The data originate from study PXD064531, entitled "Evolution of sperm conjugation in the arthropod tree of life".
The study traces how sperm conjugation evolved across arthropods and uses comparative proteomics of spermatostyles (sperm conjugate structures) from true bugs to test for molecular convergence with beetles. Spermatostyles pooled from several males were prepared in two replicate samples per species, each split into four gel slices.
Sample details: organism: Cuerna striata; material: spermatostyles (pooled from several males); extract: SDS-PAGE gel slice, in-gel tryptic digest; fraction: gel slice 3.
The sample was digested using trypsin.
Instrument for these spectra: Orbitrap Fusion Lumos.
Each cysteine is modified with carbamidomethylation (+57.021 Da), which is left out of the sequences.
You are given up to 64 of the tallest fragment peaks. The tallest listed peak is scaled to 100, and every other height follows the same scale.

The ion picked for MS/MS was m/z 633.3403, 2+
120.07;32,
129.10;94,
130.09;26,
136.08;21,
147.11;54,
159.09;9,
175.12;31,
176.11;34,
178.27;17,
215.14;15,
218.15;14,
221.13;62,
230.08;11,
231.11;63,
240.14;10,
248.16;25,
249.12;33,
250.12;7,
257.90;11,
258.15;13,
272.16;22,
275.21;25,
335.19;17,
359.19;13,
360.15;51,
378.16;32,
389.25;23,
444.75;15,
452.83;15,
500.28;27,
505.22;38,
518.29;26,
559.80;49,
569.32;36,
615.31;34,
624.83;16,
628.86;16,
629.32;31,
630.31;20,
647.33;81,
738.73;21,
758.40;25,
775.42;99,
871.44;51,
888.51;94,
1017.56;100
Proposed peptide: FTELKEENKK
Match confidence: 0.99
Modified residues: none | Formula: C56H92N14O19 | Calculated mass: 1264.6663 Da | Precursor mass error: -0.2 ppm | Bond coverage: 9 of 9 | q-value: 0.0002 | Order not shown by the fragments: none
Peak annotations:
  129.10 y(1)-H2O
  130.09 y(1)-NH3
  147.11 y(1)
  221.13 a(2)
  231.11 b(2)-H2O
  249.12 b(2)
  275.21 y(2)
  360.15 b(3)-H2O
  378.16 b(3)
  389.25 y(3)
  444.75 y(7)^2+
  500.28 y(4)-H2O
  518.29 y(4)
  559.80 y(9)^2+
  624.83 parent-NH3^2+
  629.32 y(5)-H2O
  630.31 y(5)-NH3
  647.33 y(5)
  758.40 y(6)-NH3
  775.42 y(6)
  888.51 y(7)
  1017.56 y(8)